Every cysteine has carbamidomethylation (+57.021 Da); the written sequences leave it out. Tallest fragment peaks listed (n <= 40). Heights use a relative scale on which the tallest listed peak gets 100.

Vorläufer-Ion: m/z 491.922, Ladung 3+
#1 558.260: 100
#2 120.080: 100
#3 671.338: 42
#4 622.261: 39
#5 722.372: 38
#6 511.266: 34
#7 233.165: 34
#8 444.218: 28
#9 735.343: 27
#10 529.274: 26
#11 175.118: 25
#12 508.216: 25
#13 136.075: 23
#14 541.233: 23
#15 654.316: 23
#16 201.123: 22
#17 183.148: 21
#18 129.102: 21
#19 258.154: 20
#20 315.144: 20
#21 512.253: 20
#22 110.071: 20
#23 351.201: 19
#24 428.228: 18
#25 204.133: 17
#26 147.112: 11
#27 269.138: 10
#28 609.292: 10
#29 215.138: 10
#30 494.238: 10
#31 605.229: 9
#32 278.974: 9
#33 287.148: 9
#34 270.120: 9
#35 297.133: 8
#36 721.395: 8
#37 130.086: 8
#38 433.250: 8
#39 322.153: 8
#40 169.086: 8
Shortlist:
#1 QWLTPLLNGEM(ox)R (very strong)
PTMs: oxidation on M11 | Calculated monoisotopic mass: 1472.7446 Da | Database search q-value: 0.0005 | Residues the ladder does not order: Q1-W2, P5-L6, G9-E10
Annotation:
y1: 175.118
y2: 322.153
y4: 508.216
y5: 622.261
y6: 735.343
b2: 315.144
b3: 428.228
b4: 529.274
y2-CH4SO: 258.154
y4-CH4SO: 444.218
y5-CH4SO: 558.260
y5-NH3: 605.229
b2-H2O: 297.133
b4-H2O: 511.266
b4-NH3: 512.253
b6-H2O: 721.395
a2: 287.148

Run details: The material is from Mytilus edulis. The sample: material: digestive gland mitochondria; extract: phosphoprotein enrichment; treatment: hypoxia-reoxygenation (10 min anoxia, 15 min reoxygenation). Cleaved with trypsin. Run on Q Exactive.